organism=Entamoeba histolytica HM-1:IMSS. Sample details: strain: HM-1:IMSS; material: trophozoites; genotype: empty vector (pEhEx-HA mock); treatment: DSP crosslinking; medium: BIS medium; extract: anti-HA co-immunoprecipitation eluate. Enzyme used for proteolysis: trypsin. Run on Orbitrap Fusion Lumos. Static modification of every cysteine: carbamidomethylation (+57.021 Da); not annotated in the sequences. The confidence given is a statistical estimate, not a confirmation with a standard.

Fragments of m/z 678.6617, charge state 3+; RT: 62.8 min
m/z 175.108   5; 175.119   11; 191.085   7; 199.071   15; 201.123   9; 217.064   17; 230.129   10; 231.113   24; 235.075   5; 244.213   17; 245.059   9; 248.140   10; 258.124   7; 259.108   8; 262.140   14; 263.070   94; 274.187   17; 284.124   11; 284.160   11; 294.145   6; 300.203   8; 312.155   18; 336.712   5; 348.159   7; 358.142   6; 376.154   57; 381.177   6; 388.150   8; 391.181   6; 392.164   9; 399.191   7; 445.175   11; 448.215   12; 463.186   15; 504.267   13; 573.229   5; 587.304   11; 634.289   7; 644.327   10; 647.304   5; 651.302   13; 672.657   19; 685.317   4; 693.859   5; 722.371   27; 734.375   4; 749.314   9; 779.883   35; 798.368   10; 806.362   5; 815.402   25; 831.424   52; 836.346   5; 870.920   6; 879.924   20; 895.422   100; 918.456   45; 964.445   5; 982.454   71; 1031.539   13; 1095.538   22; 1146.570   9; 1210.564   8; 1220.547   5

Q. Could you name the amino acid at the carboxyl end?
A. R (arginine).

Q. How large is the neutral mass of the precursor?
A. 2032.963 Da = 3 × (m/z − 1.00728).

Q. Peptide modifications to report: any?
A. Yes, deamidation on N5.

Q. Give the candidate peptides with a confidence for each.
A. QFEAN(deam)GVNWEADRLEVR, firm

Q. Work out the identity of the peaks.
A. y13^2 at 779.883, y12^2 at 722.371, y14^2 at 815.402, y15^2 at 879.924, p-H2O^3 at 672.657, y2 at 274.187, int. FEAN(deam) at 463.186, y1 at 175.119, y9^2 at 587.304, a2 at 248.140, y10^2 at 644.327, b2-NH3 at 259.108, b3-NH3 at 388.150, b2-H2O at 258.124, y15-H2O^2 at 870.920, y11^2 at 693.859, y5^2 at 336.712, b5-H2O at 573.229

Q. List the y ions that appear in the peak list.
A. y1, y2, y5, y9, y10, y11, y12, y13, y14 and y15.